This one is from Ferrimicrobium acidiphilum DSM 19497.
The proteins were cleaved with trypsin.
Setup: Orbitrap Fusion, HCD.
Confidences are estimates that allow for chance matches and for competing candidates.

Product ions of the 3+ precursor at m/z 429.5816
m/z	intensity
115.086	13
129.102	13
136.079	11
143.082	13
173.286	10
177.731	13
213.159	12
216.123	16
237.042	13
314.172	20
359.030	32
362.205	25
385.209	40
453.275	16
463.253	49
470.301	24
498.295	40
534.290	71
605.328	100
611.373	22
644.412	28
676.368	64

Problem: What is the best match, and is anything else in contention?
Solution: LAEALLAAATNTK
Estimated confidence: 99%
Alternative assignments: -

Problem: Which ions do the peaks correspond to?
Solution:
- AA-CO internal, 115.09
- y(1)-H2O, 129.10
- AA internal, 143.08
- b(3), 314.17
- y(3), 362.21
- b(4), 385.21
- y(4), 463.25
- a(5), 470.30
- b(5), 498.30
- y(5), 534.29
- y(6), 605.33
- b(6), 611.37
- y(7), 676.37